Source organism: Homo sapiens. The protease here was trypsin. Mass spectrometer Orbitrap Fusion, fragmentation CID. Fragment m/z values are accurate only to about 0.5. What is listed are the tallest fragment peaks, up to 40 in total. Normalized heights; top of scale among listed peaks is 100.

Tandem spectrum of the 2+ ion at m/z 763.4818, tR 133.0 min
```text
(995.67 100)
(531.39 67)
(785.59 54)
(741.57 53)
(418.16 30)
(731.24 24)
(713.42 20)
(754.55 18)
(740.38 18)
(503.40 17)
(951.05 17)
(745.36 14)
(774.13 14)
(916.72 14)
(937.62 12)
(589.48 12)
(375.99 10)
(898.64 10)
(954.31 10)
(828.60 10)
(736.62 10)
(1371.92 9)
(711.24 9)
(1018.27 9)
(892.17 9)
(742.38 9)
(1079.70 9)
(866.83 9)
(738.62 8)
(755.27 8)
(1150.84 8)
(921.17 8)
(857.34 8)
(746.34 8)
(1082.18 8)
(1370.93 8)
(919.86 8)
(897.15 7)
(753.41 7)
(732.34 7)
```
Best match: [+229.1629]-GMLPIPVAAAK[+229.1629], 0.99
Modified residues: a TMT 6/10/11-plex tag on the N-terminus and a TMT 6/10/11-plex tag on K11
Monoisotopic mass: 1524.9468 Da
Error: +1.5 ppm
Matched intensity: 58%
Backbone bonds with an ion: 7 of 10
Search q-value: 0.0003
Source protein: Calcium uptake protein 3, mitochondrial (MICU3, Q86XE3)
Residues: 115-125
Annotated peaks: 589.48 y4, 785.59 y6, 898.64 y7, 995.67 y8, 418.16 b2, 531.39 b3, 741.57 b5, 937.62 b7, 1079.70 b9, 1150.84 b10, 503.40 a3, 754.55 p-H2O^2+, 742.38 b5 13C